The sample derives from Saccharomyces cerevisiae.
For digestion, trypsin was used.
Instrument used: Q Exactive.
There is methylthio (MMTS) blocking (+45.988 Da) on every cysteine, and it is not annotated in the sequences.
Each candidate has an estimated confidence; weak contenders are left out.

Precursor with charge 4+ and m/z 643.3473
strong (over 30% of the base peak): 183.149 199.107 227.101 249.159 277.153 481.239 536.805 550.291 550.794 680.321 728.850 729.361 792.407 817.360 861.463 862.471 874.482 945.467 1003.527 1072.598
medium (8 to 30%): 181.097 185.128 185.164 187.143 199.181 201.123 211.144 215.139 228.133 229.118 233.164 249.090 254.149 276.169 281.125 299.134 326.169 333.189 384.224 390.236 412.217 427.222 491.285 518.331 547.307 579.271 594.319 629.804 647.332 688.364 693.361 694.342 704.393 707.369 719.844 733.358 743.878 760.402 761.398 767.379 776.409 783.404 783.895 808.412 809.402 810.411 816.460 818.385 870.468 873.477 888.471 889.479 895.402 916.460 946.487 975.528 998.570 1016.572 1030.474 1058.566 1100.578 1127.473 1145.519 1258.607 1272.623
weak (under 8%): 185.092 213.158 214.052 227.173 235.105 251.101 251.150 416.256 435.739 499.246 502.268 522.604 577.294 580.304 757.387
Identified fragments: y14 2+ = 792.407; a2 = 249.159; b2 = 277.153; y8 = 945.467; int. PSN = 299.134; int. LPSN = 412.217; y12 2+ = 693.361; y7 = 808.412; y13 2+ = 743.878; y14-NH3 2+ = 783.895; y11 = 1272.623; b8-H2O = 870.468; b6 = 688.364; y6 = 707.369; int. PSN-H2O = 281.125; b8 = 888.471; b3 = 390.236; y4 = 491.285; y14-H2O 2+ = 783.404; int. PSNIS = 499.246
Putative IDs:
1. YLLPSNISVPTINNVHTSESTRK [99%]
Modifications: none
Elemental formula: C112H184N32O37
Calculated monoisotopic mass: 2569.3500 Da
Error: +3.9 ppm
Intensity explained: 26%
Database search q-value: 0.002